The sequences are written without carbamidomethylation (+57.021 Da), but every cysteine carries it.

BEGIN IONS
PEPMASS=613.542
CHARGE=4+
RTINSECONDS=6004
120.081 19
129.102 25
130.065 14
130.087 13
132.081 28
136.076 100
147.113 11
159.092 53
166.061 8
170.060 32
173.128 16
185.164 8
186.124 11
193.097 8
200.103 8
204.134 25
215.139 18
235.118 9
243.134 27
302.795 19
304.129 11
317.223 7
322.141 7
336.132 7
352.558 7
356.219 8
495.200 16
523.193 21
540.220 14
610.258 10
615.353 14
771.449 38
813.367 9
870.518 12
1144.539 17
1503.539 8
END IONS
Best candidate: WESHIYAGYTVPPHYDSMIGK (fairly high)
Bond coverage: 6 of 20
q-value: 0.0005
Taxon: Proteus mirabilis
Neutral mass: 2450.139 Da
Order not fixed by the main ion series: W1-H4, I5-V11, P12-H14, Y15-M18
Fragment ions: y1 at 147.113; y2 at 204.134; y3 at 317.223; y7 at 813.367; y10 at 1144.539; b4 at 540.220; y1-H2O at 129.102; y1-NH3 at 130.087; y2-H2O at 186.124; int GYT-H2O at 304.129; int GYT at 322.141; int PPHYD at 610.258; Y immonium at 136.076; W immonium at 159.092

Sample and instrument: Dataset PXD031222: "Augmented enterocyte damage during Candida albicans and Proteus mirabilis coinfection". Organisms in this study: Candida albicans and Proteus mirabilis HI4320. Experimental condition: strain: HI4320; medium: KBM cell culture medium; treatment: none (unconditioned medium); time: 5 h. The peptides result from digestion with trypsin. MS used: Q Exactive HF.